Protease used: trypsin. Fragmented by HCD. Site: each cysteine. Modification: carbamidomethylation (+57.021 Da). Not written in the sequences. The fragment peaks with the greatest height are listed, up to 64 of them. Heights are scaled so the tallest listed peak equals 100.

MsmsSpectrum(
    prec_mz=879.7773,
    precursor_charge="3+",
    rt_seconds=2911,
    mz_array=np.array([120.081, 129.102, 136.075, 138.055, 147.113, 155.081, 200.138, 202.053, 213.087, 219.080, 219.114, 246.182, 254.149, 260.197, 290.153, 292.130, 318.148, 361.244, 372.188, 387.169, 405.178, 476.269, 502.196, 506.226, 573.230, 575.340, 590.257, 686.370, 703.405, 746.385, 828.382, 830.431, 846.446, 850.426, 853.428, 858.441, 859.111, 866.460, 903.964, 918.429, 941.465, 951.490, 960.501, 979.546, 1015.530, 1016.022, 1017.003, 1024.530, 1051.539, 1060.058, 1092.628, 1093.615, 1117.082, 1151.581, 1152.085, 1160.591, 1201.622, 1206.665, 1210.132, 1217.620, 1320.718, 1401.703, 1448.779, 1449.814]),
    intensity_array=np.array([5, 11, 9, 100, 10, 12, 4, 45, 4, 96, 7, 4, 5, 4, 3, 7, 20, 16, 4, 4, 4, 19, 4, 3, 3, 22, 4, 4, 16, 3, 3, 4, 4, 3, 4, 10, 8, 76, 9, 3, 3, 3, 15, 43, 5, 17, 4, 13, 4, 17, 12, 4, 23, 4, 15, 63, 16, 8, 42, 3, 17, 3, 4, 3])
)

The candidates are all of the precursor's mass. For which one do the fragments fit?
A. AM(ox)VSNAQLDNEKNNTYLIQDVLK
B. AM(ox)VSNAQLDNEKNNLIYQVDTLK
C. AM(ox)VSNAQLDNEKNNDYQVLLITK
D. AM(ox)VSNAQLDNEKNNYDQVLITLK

B, which is AM(ox)VSNAQLDNEKNNLIYQVDTLK. The number of matched b and y ions is 17 for A, 23 for B, 17 for C and 18 for D.

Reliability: 99%
Identified fragments: {"147.113": "y1 +K", "260.197": "y2 +L", "361.244": "y3 +T", "476.269": "y4 +D", "575.340": "y5 +V", "703.405": "y6 +Q", "866.460": "y7 +Y", "979.546": "y8 +I", "1092.628": "y9 +L", "1206.665": "y10 +N", "1320.718": "y11 +N", "846.446": "y14^2 +NEK", "903.964": "y15^2 +D", "960.501": "y16^2 +L", "1024.530": "y17^2 +Q", "1060.058": "y18^2 +A", "1117.082": "y19^2 +N", "1160.591": "y20^2 +S", "1210.132": "y21^2 +V", "219.080": "b2 +AM(ox)", "318.148": "b3 +V", "405.178": "b4 +S", "590.257": "b6 +NA", "129.102": "y1-H2O", "686.370": "y6-NH3", "951.490": "y16-H2O^2", "1015.530": "y17-H2O^2", "1016.022": "y17-NH3^2", "1051.539": "y18-NH3^2", "1151.581": "y20-H2O^2", "1152.085": "y20-NH3^2", "1201.622": "y21-NH3^2", "155.081": "b2-CH4SO", "254.149": "b3-CH4SO", "387.169": "b4-H2O", "502.196": "b5-NH3", "573.230": "b6-NH3", "290.153": "a3", "858.441": "prec-CH4SO^3", "292.130": "int YQ", "372.188": "int NEK", "506.226": "int YQVD", "136.075": "immonium Y"}